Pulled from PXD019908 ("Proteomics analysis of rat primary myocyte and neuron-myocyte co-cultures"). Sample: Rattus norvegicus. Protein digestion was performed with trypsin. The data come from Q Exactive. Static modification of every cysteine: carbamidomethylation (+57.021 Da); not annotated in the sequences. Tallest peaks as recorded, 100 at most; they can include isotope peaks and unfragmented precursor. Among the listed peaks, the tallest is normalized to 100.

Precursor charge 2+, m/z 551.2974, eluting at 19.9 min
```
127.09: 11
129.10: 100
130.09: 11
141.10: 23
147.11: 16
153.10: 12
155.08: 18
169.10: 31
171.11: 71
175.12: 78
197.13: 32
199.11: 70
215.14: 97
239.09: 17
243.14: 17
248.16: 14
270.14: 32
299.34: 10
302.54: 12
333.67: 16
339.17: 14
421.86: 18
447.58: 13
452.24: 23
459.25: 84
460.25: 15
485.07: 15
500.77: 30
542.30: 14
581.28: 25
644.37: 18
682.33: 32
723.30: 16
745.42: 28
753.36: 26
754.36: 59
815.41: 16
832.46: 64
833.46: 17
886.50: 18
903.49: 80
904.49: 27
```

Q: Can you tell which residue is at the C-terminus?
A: Lysine, i.e. K.

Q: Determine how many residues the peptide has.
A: The peptide has 11 residues.

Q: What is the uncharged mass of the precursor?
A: By the relation M = (m/z − 1.00728) × 2, M is 1100.580 Da.

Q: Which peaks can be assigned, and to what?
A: 129.10 y1-H2O+, 130.09 y1-NH3+, 141.10 internal-PA-CO, 147.11 y1+, 169.10 internal-PA, 171.11 a2+, 199.11 b2+, 248.16 y2+, 270.14 b3+, 339.17 b4-H2O+, 459.25 y4+, 460.25 y4+ M+1, 500.77 y10++, 542.30 precursor-H2O++, 644.37 y6+, 745.42 y7+, 832.46 y8+, 833.46 y8+ M+1, 903.49 y9+, 904.49 y9+ M+1

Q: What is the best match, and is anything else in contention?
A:
1. TPASTGKPNTK: near certain

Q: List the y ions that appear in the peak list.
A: y1, y2, y4, y6, y7, y8, y9 and y10.

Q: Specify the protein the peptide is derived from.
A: DNA topoisomerase 2 (Top2b, A0A8I5Y7L4), residues 1305 to 1315.

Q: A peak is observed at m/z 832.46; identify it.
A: For m/z 832.46, the assignment is y8+: the last 8 residues (STGKPNTK), charge 1+.